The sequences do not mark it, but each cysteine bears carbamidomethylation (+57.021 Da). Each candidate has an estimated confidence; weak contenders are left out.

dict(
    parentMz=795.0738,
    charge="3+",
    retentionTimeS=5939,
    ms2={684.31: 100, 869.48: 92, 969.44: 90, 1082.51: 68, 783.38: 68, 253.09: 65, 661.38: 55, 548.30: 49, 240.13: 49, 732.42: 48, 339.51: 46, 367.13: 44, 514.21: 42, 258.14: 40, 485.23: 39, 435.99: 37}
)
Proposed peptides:
* HDNFGIVEGLMTTVHAITATQK (99%)
Modifications: none | Backbone bonds with an ion: 11 of 21 | Peptide ends: one end was not made by the enzyme | Order not fixed by the main ion series: H1-D2, G5-I6, E8-G9, M11-V14, T18-K22
Peak labels: y5 at 548.30; y6 at 661.38; y7 at 732.42; y8 at 869.48; b2 at 253.09; b3 at 367.13; b4 at 514.21; b6 at 684.31; b7 at 783.38; b9 at 969.44; b9^2 at 485.23; b10 at 1082.51; y2-17 at 258.14

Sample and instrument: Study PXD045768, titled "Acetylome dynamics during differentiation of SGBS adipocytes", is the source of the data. The specimen is from Homo sapiens. Conditions of this sample: strain: SGBS; material: differentiating adipocytes (cells); treatment: adipogenic differentiation; extract: acetyl-lysine immunoaffinity enriched peptides. The protein sample was treated with trypsin for digestion. Measurements were performed with Q Exactive HF as the instrument.